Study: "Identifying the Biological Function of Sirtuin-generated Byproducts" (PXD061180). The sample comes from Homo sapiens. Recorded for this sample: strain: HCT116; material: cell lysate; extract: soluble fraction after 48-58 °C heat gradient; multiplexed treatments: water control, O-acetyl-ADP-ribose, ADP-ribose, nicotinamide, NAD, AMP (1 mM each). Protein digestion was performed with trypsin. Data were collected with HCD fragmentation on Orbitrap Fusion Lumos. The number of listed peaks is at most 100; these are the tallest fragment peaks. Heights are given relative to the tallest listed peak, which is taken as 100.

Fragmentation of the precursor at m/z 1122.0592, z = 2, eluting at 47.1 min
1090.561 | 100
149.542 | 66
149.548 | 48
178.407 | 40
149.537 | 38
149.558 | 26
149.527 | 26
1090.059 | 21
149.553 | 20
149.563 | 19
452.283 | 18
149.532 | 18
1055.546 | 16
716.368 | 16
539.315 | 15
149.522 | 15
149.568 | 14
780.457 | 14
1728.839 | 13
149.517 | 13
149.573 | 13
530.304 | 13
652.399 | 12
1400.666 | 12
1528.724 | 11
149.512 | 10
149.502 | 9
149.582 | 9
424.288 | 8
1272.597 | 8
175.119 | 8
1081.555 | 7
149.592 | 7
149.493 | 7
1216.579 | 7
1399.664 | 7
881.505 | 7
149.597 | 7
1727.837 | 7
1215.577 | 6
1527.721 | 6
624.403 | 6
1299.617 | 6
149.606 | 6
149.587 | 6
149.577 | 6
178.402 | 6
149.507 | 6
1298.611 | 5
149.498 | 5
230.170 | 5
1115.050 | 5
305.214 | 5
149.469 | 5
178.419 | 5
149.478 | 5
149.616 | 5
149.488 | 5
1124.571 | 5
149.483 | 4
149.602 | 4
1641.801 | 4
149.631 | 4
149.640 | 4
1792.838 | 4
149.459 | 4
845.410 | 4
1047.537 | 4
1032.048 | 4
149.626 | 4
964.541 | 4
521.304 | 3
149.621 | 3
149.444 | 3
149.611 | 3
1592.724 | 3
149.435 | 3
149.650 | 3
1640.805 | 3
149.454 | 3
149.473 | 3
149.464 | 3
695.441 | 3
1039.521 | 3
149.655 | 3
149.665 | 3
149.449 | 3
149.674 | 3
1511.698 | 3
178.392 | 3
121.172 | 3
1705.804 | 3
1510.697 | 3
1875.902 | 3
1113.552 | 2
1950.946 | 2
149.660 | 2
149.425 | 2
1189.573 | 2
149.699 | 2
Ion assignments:
y(1) +R	175.119
y(5)	530.304
y(7) +GE	716.368
y(8) +E	845.410
y(10) +PI	1055.546
y(11) +C(+57.02)	1215.577
b(1) +(+304.21)-F	452.283
b(2) +S	539.315
b(3) +I	652.399
b(4) +Q	780.457
b(5) +T	881.505
y(12)-CH4SO	1298.611
y(13)-CH4SO	1399.664
y(14)-CH4SO	1527.721
y(15)-CH4SO	1640.805
y(16)-CH4SO	1727.837
b(2)-H2O	521.304
b(6)-CH4SO	964.541
b(7)-CH4SO	1124.571
a(1)	424.288
a(3)	624.403
prec-CH4SO^2+	1090.059
prec-NH3^2+	1113.552
tag ion	305.214
y(11) 13C	1216.579
y(12)-CH4SO 13C	1299.617
y(14)-CH4SO 13C	1528.724
y(15)-CH4SO 13C	1641.801
y(16)-CH4SO 13C	1728.839
Candidate peptides: {"(+304.21)-FSIQTM(+15.99)C(+57.02)PIEGEGNIAR": "high, 99%"}
Mods: a TMTpro tag on the N-terminus, oxidation on M6 and carbamidomethylation on C7 | Molecular formula: C89[13C]7H156N24[15N]2O31S2 | Calculated monoisotopic mass: 2242.1047 Da | Precursor mass error: -0.4 ppm | Bond coverage: 11 of 16 | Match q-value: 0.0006 | Protein match: Aminoacyl tRNA synthase complex-interacting multifunctional protein 2 (AIMP2, Q13155) | Order not fixed by the main ion series: P8-I9, G11-E12, G13-A16